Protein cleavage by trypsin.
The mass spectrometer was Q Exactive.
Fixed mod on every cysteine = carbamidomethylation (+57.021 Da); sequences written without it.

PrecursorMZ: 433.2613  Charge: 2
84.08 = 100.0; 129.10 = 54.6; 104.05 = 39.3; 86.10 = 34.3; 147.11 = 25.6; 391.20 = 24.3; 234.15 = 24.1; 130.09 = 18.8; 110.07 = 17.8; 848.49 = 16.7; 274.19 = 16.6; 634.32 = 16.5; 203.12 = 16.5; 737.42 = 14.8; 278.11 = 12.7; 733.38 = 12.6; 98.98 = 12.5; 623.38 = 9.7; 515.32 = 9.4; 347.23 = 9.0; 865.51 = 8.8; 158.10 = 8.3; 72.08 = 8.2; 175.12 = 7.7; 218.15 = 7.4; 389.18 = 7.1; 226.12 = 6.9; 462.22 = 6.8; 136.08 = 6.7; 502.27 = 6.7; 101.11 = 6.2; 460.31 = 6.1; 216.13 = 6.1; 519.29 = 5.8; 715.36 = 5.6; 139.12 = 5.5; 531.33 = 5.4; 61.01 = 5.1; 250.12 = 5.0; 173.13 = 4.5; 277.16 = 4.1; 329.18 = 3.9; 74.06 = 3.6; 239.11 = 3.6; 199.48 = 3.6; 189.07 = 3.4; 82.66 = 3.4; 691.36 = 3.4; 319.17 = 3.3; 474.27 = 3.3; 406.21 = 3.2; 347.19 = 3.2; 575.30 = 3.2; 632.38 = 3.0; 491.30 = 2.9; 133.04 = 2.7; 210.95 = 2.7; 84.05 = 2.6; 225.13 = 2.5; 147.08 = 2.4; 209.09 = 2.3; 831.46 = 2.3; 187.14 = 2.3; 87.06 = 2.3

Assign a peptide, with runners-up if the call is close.
KNYLISK - 99%

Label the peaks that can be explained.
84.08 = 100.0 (immonium K-NH3); 129.10 = 54.6 (y_1-H2O); 104.05 = 39.3 (unassigned); 86.10 = 34.3 (immonium L/I); 147.11 = 25.6 (y_1); 391.20 = 24.3 (int NYL); 234.15 = 24.1 (y_2); 130.09 = 18.8 (y_1-NH3); 110.07 = 17.8 (unassigned); 848.49 = 16.7 (unassigned); 274.19 = 16.6 (unassigned); 634.32 = 16.5 (unassigned); 203.12 = 16.5 (unassigned); 737.42 = 14.8 (y_6); 278.11 = 12.7 (unassigned); 733.38 = 12.6 (unassigned); 98.98 = 12.5 (unassigned); 623.38 = 9.7 (y_5); 515.32 = 9.4 (unassigned); 347.23 = 9.0 (y_3); 865.51 = 8.8 (precursor); 158.10 = 8.3 (unassigned); 72.08 = 8.2 (unassigned); 175.12 = 7.7 (unassigned); 218.15 = 7.4 (unassigned); 389.18 = 7.1 (b_3-NH3); 226.12 = 6.9 (b_2-NH3); 462.22 = 6.8 (unassigned); 136.08 = 6.7 (immonium Y); 502.27 = 6.7 (b_4-NH3); 101.11 = 6.2 (a_1); 460.31 = 6.1 (y_4); 216.13 = 6.1 (y_2-H2O); 519.29 = 5.8 (b_4); 715.36 = 5.6 (unassigned); 139.12 = 5.5 (unassigned); 531.33 = 5.4 (unassigned); 61.01 = 5.1 (unassigned); 250.12 = 5.0 (unassigned); 173.13 = 4.5 (unassigned); 277.16 = 4.1 (unassigned); 329.18 = 3.9 (unassigned); 74.06 = 3.6 (unassigned); 239.11 = 3.6 (unassigned); 199.48 = 3.6 (unassigned); 189.07 = 3.4 (unassigned); 82.66 = 3.4 (unassigned); 691.36 = 3.4 (unassigned); 319.17 = 3.3 (unassigned); 474.27 = 3.3 (unassigned); 406.21 = 3.2 (b_3); 347.19 = 3.2 (unassigned); 575.30 = 3.2 (unassigned); 632.38 = 3.0 (b_5); 491.30 = 2.9 (a_4); 133.04 = 2.7 (unassigned); 210.95 = 2.7 (unassigned); 84.05 = 2.6 (unassigned); 225.13 = 2.5 (b_2-H2O); 147.08 = 2.4 (unassigned); 209.09 = 2.3 (unassigned); 831.46 = 2.3 (unassigned); 187.14 = 2.3 (unassigned); 87.06 = 2.3 (immonium N)
Likely also present: MGTIDEAK, charge 2, m/z 432.71; its peaks: 189.07 b_2 | 218.15 y_2 | 347.19 y_3 | 462.22 y_4 | 575.30 y_5 | 733.38 y_7